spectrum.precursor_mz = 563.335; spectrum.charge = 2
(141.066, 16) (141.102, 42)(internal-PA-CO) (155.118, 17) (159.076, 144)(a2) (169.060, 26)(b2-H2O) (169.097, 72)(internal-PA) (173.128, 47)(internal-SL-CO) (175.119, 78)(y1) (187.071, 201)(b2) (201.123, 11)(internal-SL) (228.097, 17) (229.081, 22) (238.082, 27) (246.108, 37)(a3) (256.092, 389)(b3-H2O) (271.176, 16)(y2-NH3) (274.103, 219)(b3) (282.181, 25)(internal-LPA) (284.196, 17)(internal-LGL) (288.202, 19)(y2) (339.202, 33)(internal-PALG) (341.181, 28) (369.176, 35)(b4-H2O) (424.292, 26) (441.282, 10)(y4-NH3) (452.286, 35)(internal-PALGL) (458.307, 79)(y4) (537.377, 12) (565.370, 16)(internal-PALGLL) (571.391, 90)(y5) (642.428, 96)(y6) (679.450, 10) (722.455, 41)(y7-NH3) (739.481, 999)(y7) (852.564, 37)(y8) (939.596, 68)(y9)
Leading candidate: DASLPALGLLR (prob. 0.99)
Mods: none; Bonds covered: 8 of 10; Precursor neutral mass: 1124.655 Da; Order not fixed by the main ion series: D1-A2, G8-L9

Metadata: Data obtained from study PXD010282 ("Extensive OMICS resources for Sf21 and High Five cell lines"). The study covers Spodoptera frugiperda and Trichoplusia ni. Sample conditions: strain: Sf21; material: cells; extract: tryptic peptides, high pH reversed-phase prefractionated; method: MaxQuant Andromeda peak list, HCD FTMS. Proteins were subjected to digestion with trypsin. Where isotope peaks gave a fragment's charge, it was converted to its singly charged m/z.